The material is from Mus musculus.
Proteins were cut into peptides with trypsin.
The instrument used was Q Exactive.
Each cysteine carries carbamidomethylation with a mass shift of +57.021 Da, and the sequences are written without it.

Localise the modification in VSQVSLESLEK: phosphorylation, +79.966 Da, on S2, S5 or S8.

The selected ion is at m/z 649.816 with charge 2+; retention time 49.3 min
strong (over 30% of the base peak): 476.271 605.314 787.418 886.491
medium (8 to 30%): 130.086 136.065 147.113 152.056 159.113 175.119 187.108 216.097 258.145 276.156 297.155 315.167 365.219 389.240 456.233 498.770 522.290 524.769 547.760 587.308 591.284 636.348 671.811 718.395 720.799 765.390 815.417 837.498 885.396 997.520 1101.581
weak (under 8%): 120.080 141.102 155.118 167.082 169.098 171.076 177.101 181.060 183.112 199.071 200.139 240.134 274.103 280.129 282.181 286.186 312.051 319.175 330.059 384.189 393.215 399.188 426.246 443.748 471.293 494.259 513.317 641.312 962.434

Site: S5. Peptide: VSQVS[+79.9663]LESLEK. The fragment evidence, b2 at 187.108, b3 at 315.167 and y7 at 885.396, agrees with S5 but not with S2. Looking at y4 at 476.271, y5 at 605.314 and y6 at 718.395, the match is with S5, not with S8.

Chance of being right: 0.99
Peak labels: 147.11 y1, 276.16 y2, 389.24 y3, 476.27 y4, 605.31 y5, 718.40 y6, 885.40 y7, 187.11 b2, 315.17 b3, 130.09 y1-NH3, 258.15 y2-H2O, 587.31 y5-H2O, 787.42 y7-H3PO4, 886.49 y8-H3PO4, 443.75 y8-H3PO4^2, 547.76 y9-H2O^2, 1101.58 y10-H3PO4, 169.10 b2-H2O, 297.16 b3-H2O, 159.11 a2, 216.10 internal SQ